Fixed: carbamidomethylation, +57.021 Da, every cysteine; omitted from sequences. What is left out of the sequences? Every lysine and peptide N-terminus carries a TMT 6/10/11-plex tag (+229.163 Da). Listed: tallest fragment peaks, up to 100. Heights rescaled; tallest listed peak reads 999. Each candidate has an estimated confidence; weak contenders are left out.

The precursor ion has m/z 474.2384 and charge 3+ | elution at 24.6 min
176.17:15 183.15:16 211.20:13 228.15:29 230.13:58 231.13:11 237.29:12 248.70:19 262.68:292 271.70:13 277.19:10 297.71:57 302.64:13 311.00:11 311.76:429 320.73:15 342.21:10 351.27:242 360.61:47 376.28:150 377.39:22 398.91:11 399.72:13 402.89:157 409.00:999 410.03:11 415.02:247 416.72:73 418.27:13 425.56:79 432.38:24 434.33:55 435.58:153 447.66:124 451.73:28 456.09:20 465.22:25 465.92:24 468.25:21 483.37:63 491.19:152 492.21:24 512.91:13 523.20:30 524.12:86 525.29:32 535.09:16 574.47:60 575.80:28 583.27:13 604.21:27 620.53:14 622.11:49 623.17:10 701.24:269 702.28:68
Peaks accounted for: 376.28 -> y1+, 491.19 -> y2+, 604.21 -> y3+, 701.24 -> y4+, 351.27 -> y4++, 409.00 -> b4++, 523.20 -> b6++, 228.15 -> b2-H3PO4++, 622.11 -> b3-H3PO4+, 311.76 -> b3-H3PO4++, 416.72 -> b5-H3PO4++, 377.39 -> y1+ M+1, 492.21 -> y2+ M+1, 623.17 -> b3-H3PO4+ M+1, 702.28 -> y4+ M+1
Possible sequences:
  S[+79.9663]RS[+79.9663]PLDK 0.99
Formula: C49[13C]8H101N13[15N]2O22P2; Calculated monoisotopic mass: 1419.6930 Da; Error: +0.3 ppm; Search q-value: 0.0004; Protein match: RNA-binding protein 15 (Rbm15, Q0VBL3); Protein's organism: Mus musculus; Observed mass: 1419.693 Da

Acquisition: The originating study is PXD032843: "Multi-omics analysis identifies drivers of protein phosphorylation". This one is from Mus musculus. The sample: strain: Collaborative Cross strains (mixed in multiplex); material: liver; treatment: fasted 6 hours; extract: Fe-NTA phosphopeptide enrichment; multiplexed samples: male and female mice of 58 Collaborative Cross strains plus pooled reference. Cleaved with trypsin. For these spectra the fragmentation method was CID. Fragment tolerance: 0.5 m/z.